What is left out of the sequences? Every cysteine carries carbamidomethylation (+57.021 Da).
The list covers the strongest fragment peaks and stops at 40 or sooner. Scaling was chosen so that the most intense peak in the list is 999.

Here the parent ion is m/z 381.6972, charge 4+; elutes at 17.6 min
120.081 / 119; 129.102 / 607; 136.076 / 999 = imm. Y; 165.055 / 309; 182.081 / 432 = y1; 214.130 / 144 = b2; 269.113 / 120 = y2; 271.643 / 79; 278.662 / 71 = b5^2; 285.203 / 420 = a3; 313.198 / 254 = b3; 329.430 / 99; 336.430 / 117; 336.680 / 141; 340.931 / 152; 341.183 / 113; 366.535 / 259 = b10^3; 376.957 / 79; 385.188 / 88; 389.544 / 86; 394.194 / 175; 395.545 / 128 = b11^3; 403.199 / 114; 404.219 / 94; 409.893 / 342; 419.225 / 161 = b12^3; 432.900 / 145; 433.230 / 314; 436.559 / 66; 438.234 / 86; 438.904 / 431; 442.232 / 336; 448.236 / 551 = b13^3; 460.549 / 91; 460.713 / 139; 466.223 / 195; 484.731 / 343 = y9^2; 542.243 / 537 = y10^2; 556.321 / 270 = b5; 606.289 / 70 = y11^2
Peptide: RGVKDGGRRDSASY
How sure: near certain, 99%
Modified residues: none
Share of listed intensity explained: 51%
Order taken from the database: R1-G2, G6-D10

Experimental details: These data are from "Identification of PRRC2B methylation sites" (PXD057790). This sample is of Homo sapiens origin. Sample conditions: strain: HEK 293T; extract: chymotrypsin digest. Enzymatic digestion was performed using chymotrypsin. Precursors were fragmented using HCD; instrument: Q Exactive.